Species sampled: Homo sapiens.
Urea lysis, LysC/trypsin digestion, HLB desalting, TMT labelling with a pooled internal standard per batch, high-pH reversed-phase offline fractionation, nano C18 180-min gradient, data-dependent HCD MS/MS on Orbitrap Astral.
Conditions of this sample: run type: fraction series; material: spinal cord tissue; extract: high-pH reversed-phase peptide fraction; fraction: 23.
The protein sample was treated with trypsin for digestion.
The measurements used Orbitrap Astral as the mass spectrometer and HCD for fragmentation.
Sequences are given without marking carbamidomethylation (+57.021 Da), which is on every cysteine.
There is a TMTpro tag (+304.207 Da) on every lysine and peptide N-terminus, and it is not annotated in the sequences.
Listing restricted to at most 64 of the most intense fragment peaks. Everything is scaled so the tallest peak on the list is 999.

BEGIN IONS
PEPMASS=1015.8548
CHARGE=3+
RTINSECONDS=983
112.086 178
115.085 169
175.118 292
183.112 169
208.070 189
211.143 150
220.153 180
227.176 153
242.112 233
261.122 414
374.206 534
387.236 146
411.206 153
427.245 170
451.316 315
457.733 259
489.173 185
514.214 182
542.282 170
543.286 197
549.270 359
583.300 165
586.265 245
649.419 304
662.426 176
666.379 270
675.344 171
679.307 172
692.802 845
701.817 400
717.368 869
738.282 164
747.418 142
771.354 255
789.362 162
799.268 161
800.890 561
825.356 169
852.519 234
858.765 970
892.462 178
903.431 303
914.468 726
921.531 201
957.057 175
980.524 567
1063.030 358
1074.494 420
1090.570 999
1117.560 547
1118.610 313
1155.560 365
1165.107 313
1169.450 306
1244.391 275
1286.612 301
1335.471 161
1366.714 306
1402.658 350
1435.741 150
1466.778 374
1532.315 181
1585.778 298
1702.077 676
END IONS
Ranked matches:
1) NFSNFCNVDVVEILPYLPCLTAR	strong
Monoisotopic mass: 3044.5424 Da; Mass error: +0.0 ppm; From protein: Mitochondrial antiviral-signaling protein (MAVS, Q7Z434); Observed mass: 3044.543 Da; Stretches of unproven order: N1-F5, N7-L14, P15-L17, P18-A22
Fragment matches: 175.118: y1; 717.368: y6; 1090.570: y9; 914.468: b5; 1074.494: b6; 112.086: immonium R-NH3